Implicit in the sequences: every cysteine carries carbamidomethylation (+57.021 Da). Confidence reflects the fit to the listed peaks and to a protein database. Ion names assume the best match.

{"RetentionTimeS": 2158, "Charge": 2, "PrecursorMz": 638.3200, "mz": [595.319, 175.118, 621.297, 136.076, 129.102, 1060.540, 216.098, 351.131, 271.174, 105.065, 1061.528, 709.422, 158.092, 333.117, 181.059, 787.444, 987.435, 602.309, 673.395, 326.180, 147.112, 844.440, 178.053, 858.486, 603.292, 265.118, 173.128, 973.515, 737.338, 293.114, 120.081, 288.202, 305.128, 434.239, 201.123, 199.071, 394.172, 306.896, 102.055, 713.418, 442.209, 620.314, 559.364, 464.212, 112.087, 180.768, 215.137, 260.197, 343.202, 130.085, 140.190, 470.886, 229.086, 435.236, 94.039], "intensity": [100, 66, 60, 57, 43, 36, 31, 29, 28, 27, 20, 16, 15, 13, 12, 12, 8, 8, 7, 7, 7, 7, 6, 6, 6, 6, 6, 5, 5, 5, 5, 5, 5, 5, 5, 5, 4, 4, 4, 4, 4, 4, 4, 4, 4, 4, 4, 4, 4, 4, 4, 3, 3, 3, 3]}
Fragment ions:
- y1 +R, 175.118
- y2 +L, 288.202
- y5 +SAL, 559.364
- y6 +N, 673.395
- y7 +N, 787.444
- y8 +A, 858.486
- y9 +D, 973.515
- y10 +S, 1060.540
- b2 +SQ, 216.098
- y1-NH3, 158.092
- y2-NH3, 271.174
- b2-NH3, 199.071
- imm R-NH3, 112.087
Proposed sequence: SQSDANNSALLR (0.90)
Modifications: none; Calculated mass: 1274.6215 Da; Mass error: +3.1 ppm; Explained intensity: 30%; Backbone bonds with an ion: 8 of 11; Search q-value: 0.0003; Source protein: Dual specificity protein phosphatase PPS1 (PPS1, P38148); Location: 55-66; Protein's organism: Saccharomyces cerevisiae

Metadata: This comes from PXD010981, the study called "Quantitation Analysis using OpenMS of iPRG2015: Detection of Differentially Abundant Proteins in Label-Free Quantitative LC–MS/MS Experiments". The origin of the sample is Saccharomyces cerevisiae. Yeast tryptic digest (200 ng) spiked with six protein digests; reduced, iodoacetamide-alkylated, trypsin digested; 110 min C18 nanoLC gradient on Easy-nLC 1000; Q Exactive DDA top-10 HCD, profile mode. Sample details: strain: S288c (ATCC 204508); material: tryptic digest of whole cells with spiked-in protein digests; spike-in mixture: sample 1. Proteins were subjected to digestion with trypsin. MS2 spectra: HCD, acquired on Q Exactive.